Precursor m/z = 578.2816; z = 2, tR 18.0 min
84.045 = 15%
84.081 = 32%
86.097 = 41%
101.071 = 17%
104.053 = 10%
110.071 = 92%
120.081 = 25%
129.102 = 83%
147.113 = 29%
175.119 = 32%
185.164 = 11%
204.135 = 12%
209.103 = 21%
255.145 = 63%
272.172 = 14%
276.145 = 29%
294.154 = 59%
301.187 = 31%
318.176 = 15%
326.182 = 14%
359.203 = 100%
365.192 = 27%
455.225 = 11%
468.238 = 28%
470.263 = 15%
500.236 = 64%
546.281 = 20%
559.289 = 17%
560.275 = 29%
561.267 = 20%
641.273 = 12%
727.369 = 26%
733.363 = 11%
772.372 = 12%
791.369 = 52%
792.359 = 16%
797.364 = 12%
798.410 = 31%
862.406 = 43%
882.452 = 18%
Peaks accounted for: 175.119 = y1, 359.203 = y3, 791.369 = y7, 862.406 = y8, 500.236 = y9²⁺, 294.154 = b3, 365.192 = b4, 797.364 = b8, 727.369 = y7-CH4SO, 798.410 = y8-CH4SO, 468.238 = y9-CH4SO²⁺, 276.145 = b3-H2O, 733.363 = b8-CH4SO, 129.102 = a2, 546.281 = precursor-CH4SO²⁺, 209.103 = int. HA, 86.097 = imm. L/I, 104.053 = imm. M, 110.071 = imm. H
Interpretation: GVHAGIM[Oxidation]DPSR [99%]
Mods: oxidation on M7
Theoretical neutral mass: 1154.5502 Da
Mass error: -1.4 ppm
Share of listed intensity explained: 65%

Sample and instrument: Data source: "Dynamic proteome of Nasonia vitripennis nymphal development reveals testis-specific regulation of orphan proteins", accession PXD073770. Material from Nasonia vitripennis was analysed. Digestion of the proteins employed trypsin. MS/MS acquired on Q Exactive HF.